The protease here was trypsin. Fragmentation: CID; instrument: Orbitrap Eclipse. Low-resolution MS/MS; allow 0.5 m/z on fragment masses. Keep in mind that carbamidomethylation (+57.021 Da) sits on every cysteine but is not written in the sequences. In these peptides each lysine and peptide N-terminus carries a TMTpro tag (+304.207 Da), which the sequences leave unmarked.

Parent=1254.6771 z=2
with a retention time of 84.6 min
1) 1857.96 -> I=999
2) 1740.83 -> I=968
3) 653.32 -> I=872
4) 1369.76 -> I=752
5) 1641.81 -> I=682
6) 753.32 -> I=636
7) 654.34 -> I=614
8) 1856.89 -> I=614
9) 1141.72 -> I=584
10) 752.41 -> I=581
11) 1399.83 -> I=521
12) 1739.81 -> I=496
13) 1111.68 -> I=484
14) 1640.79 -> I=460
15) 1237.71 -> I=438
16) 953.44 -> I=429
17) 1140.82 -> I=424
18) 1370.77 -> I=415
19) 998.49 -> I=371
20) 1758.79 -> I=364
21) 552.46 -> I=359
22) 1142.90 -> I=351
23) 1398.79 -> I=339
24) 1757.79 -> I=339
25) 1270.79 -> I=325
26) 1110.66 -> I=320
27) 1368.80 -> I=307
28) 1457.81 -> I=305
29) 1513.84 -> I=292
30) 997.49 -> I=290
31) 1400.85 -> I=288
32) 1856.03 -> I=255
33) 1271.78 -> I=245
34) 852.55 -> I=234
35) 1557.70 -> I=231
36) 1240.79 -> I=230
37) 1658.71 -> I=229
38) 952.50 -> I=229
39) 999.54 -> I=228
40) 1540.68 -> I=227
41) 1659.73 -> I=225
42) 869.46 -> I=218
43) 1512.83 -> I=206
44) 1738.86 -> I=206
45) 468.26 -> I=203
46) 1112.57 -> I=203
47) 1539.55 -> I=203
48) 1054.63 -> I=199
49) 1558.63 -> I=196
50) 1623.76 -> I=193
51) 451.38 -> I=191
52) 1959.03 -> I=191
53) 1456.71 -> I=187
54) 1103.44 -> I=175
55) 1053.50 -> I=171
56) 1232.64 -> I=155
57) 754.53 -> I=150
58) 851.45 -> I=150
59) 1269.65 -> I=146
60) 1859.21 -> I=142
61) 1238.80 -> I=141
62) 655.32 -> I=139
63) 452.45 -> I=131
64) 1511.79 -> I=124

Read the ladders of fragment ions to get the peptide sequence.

Precursor at m/z 1254.6771 and 2+, hence neutral mass 2507.340 Da.

y ladder, starting at 19.018 for water plus a proton, read from the C-terminus:
y1 451.38: +432.36 = K(+304.21)
y2 552.46: +101.08 = T
y3 653.32: +100.86 = T
y4 752.41: +99.09 = V
y6 952.50: +200.09 = possibly A + E, or L/I + S, or T + V (order not shown)
y7 1053.50: +101.00 = T
y8 1140.82: +87.32 = S
y9 1269.65: +128.83 = E
y10 1398.79: +129.14 = E
y11 1511.79: +113.00 = L/I
Delta (MH+ - last y): 996.56 = an unassigned stretch

In the b series, reading runs from the N-terminus and begins at a proton (1.007):
b1 468.26: +467.25 = Y with the terminal +304.21
b? 869.46: +401.20 = an unassigned stretch
b? 997.49: +128.03 = Q
b? 1110.66: +113.17 = L/I
b? 1368.80: +258.14 = a mass that would fit E + E
b? 1856.03: +487.23 = an unassigned stretch
Delta (MH+ - H2O - last b): 634.31 = an unassigned stretch

That gives Y{401.20}QLEEST{200.09}VTTK; these steps do not settle the rest. Leu and Ile weigh the same, so both are written L.

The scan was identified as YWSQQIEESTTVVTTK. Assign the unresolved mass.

401.20: WSQ, 401.170 by calculation
200.09: TV, 200.116 by calculation
The peptide's calculated mass is 2507.340 Da.

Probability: 99%
Peak identities:
  451.38 y1+
  468.26 b1+
  552.46 y2+
  653.32 y3+
  752.41 y4+
  851.45 b4-H2O+ or y5+
  852.55 b4-NH3+
  869.46 b4+
  952.50 y6+
  997.49 b5+
  1053.50 y7+
  1110.66 b6+
  1140.82 y8+
  1269.65 y9+
  1368.80 b8+
  1398.79 y10+
  1511.79 y11+
  1738.86 b12-H2O+
  1856.03 b13+